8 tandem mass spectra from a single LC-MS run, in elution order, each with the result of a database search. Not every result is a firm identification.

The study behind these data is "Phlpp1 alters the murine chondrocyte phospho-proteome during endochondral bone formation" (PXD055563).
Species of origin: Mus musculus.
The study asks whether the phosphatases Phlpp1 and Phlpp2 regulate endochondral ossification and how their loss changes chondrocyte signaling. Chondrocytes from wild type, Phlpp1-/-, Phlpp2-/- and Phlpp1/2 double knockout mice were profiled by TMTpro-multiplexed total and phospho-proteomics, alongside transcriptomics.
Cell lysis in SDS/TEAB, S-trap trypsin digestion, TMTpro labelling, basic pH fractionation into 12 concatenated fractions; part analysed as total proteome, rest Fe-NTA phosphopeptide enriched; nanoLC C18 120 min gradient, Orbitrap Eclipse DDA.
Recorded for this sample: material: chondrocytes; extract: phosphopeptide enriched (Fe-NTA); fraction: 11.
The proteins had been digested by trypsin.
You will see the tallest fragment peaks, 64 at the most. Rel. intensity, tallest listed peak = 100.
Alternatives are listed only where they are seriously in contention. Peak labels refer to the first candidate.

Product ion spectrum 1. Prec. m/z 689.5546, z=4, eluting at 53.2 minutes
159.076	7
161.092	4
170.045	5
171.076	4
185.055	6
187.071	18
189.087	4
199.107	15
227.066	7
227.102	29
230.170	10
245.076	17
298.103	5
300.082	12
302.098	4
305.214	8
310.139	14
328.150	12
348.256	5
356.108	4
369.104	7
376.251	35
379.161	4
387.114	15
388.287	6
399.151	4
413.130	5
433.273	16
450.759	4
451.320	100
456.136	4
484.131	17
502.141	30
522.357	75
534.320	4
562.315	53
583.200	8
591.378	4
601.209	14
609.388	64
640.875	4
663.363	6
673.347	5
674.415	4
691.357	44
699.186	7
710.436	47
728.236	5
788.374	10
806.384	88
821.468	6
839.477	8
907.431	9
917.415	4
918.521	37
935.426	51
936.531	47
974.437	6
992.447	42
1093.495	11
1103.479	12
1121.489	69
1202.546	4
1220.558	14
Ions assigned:
159.08 int(SA)
161.09 int(TS-CO)
171.08 int(TS-H2O)
187.07 int(GE)
189.09 int(TS)
199.11 int(PE-CO)
227.07 int(ED-H2O)
227.10 int(PE)
245.08 int(ED)
302.10 int(DEG)
305.21 intact tag
310.14 int(PET-H2O)
328.15 int(PET)
348.26 a1
376.25 b1
433.27 b2
451.32 y1
522.36 y2
534.32 a3
562.32 b3
591.38 y3-H2O
609.39 y3
663.36 a4
673.35 b4-H2O
691.36 b4
710.44 y4
788.37 b5-H2O
806.38 b5
821.47 y5-H2O
839.48 y5
907.43 a6
917.42 b6-H2O
918.52 y6-H2O
935.43 b6
936.53 y6
974.44 b7-H2O
992.45 b7
1093.50 a8
1103.48 b8-H2O
1121.49 b8
1202.55 b9-H2O
1220.56 b9
Proposed sequence: (+304.21)-AGEEDEGEVDSDS(+79.97)DPETSAK(+304.21) - 55%; or (+304.21)-AGEEDEGEVDS(+79.97)DSDPETSAK(+304.21) - 45%

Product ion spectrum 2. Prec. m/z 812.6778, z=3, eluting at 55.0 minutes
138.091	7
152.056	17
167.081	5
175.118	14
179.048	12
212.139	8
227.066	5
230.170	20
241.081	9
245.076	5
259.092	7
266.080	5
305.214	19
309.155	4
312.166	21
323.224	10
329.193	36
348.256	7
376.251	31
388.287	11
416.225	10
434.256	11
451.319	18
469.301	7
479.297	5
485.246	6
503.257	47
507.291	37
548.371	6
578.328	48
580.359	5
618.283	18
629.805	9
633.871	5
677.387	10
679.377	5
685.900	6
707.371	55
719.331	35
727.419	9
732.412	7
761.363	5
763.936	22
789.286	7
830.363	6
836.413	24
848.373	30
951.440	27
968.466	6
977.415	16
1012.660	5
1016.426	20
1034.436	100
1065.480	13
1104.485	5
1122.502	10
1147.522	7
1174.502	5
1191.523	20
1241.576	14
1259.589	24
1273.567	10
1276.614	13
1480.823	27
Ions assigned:
175.12 y1
227.07 int(ED-H2O)
241.08 int(EE-H2O)
245.08 int(ED)
259.09 int(EE)
305.21 intact tag
312.17 y3-NH3
329.19 y3
348.26 a1
376.25 b1
416.23 y4
479.30 a2
485.25 y5-H2O
503.26 y5
507.29 b2
578.33 b3
618.28 y6
679.38 a4
707.37 b4
719.33 y7
830.36 y8-H2O
836.41 b5
848.37 y8
951.44 b6
977.42 y9
1016.43 y10-H2O
1034.44 y10
1065.48 b7
1104.49 b8-H2O
1122.50 b8
1147.52 y11
1191.52 b9-H3PO4
1273.57 y13-H3PO4
Proposed sequence: (+304.21)-AMAEEDNGS(+79.97)IGEETDSSPGR - 99%
Mods: a TMTpro tag on the N-terminus and phosphorylation on S9 | Matched intensity: 69%

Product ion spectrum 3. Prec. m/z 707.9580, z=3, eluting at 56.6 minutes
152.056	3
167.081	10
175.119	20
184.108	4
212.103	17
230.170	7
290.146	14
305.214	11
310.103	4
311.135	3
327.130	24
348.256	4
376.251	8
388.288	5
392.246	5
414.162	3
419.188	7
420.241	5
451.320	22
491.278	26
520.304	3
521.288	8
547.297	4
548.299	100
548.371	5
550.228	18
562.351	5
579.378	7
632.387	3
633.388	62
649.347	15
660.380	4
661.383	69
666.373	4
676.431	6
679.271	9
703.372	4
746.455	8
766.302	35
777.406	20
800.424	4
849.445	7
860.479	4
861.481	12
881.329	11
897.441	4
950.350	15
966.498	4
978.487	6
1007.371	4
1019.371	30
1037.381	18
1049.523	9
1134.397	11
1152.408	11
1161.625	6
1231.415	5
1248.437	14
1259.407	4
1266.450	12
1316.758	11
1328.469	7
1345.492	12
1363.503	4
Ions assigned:
175.12 y1
184.11 int(PN-CO)
212.10 int(PN)
290.15 y2
305.21 intact tag
327.13 int(PND)
348.26 a1
376.25 b1
414.16 int(PNDS)
419.19 y3
491.28 b2
520.30 a3
548.30 b3
550.23 y4
633.39 a4
661.38 b4
679.27 y5
766.30 y6
881.33 y7
950.35 y8-H3PO4
1037.38 y9-H3PO4
1152.41 y10-H3PO4
1266.45 y11-H3PO4
1363.50 y12-H3PO4
Proposed sequence: (+304.21)-ADGIPNDSS(+79.97)DSEMEDR - 85%; or (+304.21)-ADGIPNDS(+79.97)SDSEMEDR - 15%
Mods: a TMTpro tag on the N-terminus and phosphorylation on S9 | Matched intensity: 62%

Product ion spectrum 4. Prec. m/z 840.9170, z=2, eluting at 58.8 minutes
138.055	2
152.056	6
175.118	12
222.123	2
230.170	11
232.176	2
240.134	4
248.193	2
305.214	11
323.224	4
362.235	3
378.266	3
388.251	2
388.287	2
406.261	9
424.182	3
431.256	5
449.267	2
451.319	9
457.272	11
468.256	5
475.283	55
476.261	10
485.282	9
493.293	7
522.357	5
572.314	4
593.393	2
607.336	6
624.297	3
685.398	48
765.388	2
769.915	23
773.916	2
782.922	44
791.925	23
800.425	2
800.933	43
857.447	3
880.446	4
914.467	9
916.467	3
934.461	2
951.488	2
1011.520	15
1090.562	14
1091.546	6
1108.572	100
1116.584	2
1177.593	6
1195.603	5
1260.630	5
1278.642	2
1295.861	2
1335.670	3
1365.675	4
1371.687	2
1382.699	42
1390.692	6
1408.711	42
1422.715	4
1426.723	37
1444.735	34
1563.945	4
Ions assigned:
175.12 y1
240.13 int(PAA)
305.21 intact tag
378.27 a1
406.26 b1
424.18 int(PPGGD)
468.26 y5-NH3
475.28 b2-H3PO4
485.28 y5
572.31 y6
685.40 y7
791.93 parent-H3PO4²⁺
800.43 y8
857.45 y9
914.47 y10
1011.52 y11
1090.56 y12-H2O
1091.55 y12-NH3
1108.57 y12
1177.59 y13-H3PO4
Proposed sequence: (+304.21)-TS(+79.97)PPGGDLSPAAAR - 95%
Mods: a TMTpro tag on the N-terminus and phosphorylation on S2 | Matched intensity: 45%

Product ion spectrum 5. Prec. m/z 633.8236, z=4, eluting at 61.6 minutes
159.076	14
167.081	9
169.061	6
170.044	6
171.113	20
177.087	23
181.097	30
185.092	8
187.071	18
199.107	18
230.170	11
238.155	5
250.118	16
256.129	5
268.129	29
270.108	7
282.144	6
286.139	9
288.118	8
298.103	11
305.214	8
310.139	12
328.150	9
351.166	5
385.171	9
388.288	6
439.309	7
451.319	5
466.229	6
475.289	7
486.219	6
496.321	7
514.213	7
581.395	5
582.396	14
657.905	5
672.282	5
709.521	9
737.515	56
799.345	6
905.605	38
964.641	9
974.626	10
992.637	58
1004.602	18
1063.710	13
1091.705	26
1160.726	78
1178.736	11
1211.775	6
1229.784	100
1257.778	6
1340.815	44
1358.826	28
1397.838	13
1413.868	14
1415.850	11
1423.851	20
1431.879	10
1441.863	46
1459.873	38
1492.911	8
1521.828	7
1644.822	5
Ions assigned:
159.08 y2-H2O
177.09 y2
256.13 int(PAS)
268.13 int(SPT-H2O)
286.14 int(SPT)
288.12 y3-H2O
305.21 intact tag
310.14 int(PTE-H2O)
328.15 int(PTE)
385.17 int(PTEG)
514.21 int(PTEGE)
672.28 y7-H2O
709.52 a1
737.52 b1
905.61 b3
964.64 a4
974.63 b4-H2O
992.64 b4
1063.71 a5
1091.71 b5
1160.73 b6-H2O
1178.74 b6
1257.78 b7-H2O
1358.83 b8-H2O
1459.87 b9-H3PO4
Proposed sequence: (+304.21)-K(+304.21)PASVSPTT(+79.97)PTSPTEGEAS - 30%; or (+304.21)-K(+304.21)PASVS(+79.97)PTTPTSPTEGEAS - 20%; or (+304.21)-K(+304.21)PASVSPTTPTS(+79.97)PTEGEAS - 15%; or (+304.21)-K(+304.21)PASVSPT(+79.97)TPTSPTEGEAS - 15%; or other - 20%

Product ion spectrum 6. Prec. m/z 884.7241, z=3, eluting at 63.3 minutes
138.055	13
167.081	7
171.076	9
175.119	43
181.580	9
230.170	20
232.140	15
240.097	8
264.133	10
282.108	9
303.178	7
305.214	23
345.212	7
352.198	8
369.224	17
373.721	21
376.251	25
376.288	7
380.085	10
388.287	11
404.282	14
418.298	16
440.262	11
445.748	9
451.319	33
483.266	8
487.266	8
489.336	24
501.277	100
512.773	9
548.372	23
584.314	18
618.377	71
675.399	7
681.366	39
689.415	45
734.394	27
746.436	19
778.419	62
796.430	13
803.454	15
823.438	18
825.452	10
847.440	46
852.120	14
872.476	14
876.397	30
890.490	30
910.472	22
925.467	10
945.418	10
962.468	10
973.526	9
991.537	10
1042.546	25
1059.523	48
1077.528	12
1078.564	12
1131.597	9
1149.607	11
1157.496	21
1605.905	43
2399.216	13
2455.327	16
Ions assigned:
175.12 y1
303.18 y2
305.21 intact tag
376.25 b1
380.09 int(PDS(+79.97))
483.27 y4-H2O
489.34 b2
501.28 y4
584.31 y5-H3PO4
618.38 b3
681.37 y6-H3PO4
689.42 b4
746.44 b5
778.42 y7-H3PO4
803.45 b6
872.48 b7-H2O
876.40 y7
890.49 b7
945.42 y8-H3PO4
973.53 b8-H2O
991.54 b8
1078.56 b9
1131.60 b10-H2O
1149.61 b10
1157.50 y10-H3PO4
Proposed sequence: (+304.21)-ALEAGGSTSAM(+15.99)TPDS(+79.97)PPT(+79.97)PTQR - 80%; or (+304.21)-ALEAGGSTSAM(+15.99)T(+79.97)PDSPPT(+79.97)PTQR - 15%

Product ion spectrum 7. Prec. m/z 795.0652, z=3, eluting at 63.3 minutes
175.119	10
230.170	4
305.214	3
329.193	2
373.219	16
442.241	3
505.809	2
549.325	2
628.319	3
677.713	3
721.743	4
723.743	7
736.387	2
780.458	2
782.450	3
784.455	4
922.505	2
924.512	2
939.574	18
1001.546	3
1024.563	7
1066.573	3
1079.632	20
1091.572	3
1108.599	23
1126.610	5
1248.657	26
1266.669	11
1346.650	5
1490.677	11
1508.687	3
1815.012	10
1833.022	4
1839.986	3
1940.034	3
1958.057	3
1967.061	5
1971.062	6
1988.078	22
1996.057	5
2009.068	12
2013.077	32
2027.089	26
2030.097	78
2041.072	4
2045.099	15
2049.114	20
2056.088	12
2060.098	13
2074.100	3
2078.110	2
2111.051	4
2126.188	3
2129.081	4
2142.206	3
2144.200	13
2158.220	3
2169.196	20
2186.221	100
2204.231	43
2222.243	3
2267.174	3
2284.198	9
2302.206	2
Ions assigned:
175.12 y1
305.21 intact tag
373.22 y3
442.24 y4-H3PO4
505.81 b4²⁺
628.32 y5-H3PO4
780.46 b9-H3PO4²⁺
939.57 b3
1079.63 b5-H3PO4
1108.60 y9-H3PO4
Proposed sequence: (+304.21)-SK(+304.21)DAS(+79.97)PINRWS(+79.97)PTR - 90%
Mods: a TMTpro tag on the N-terminus, a TMTpro tag on K2, phosphorylation on S5 and phosphorylation on S11 | Matched intensity: 14%

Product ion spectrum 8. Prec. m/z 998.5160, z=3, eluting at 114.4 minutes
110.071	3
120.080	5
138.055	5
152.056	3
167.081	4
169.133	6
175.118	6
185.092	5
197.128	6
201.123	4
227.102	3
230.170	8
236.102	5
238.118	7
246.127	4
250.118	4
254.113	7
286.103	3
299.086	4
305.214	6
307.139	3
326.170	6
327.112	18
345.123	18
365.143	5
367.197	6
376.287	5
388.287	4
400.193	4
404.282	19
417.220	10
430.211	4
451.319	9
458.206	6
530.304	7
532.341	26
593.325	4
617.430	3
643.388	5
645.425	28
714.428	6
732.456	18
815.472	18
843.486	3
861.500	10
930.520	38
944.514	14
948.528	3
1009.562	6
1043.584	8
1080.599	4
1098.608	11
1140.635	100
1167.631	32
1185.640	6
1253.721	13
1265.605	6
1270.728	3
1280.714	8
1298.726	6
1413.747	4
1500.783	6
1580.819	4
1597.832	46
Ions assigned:
167.08 int(PS-H2O)
169.13 int(PV-CO)
175.12 y1
185.09 int(PS)
197.13 int(PV)
201.12 int(LS)
305.21 intact tag
326.17 int(PVE)
327.11 int(PSC(+57.02)-H2O)
345.12 int(PSC(+57.02))
376.29 a1
400.19 y3-NH3
404.28 b1
417.22 y3
458.21 int(LPSC(+57.02))
530.30 y4
532.34 b2
617.43 a3
643.39 y5
645.43 b3
714.43 y6
732.46 b4
815.47 y7
843.49 b5-H2O
861.50 b5
930.52 b6-H3PO4
944.51 y8
1043.58 y9
1098.61 b8-H3PO4
1140.64 y10
1185.64 b9-H3PO4
1253.72 y11
1265.61 b9-H2O
1298.73 b10-H3PO4
1413.75 y12
1500.78 y13
1597.83 y14
Proposed sequence: (+304.21)-VQLSES(+79.97)PASLPSC(+57.02)LPVETALINQR - 95%
Mods: a TMTpro tag on the N-terminus, phosphorylation on S6 and carbamidomethylation on C13 | Matched intensity: 77%